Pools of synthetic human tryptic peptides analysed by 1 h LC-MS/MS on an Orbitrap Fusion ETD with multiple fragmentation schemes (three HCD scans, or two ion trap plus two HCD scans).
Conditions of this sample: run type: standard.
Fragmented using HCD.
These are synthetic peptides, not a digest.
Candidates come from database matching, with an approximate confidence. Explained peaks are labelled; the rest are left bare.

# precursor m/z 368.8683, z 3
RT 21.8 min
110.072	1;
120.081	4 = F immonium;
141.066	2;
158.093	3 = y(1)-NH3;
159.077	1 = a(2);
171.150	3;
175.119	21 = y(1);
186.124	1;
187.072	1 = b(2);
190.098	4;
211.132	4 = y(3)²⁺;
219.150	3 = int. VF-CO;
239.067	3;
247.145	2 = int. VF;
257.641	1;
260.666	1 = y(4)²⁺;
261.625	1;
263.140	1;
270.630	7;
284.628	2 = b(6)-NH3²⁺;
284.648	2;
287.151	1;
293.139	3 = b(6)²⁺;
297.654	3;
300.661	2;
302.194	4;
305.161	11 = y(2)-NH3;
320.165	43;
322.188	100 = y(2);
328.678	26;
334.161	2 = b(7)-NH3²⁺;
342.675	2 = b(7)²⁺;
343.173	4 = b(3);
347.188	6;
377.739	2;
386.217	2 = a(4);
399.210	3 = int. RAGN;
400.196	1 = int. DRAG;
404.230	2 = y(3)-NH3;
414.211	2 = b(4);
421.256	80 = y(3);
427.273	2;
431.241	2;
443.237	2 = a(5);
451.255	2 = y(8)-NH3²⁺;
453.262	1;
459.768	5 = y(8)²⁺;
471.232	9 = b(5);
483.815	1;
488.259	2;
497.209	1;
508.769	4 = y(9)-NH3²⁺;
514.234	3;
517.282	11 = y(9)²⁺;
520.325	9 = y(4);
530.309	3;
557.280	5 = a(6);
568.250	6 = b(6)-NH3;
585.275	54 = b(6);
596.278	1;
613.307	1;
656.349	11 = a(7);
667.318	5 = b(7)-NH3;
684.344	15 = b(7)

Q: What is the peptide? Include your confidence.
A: ADRAGNVVFR
Estimated confidence: 0.99

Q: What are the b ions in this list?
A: b2, b3, b4, b5, b6 and b7.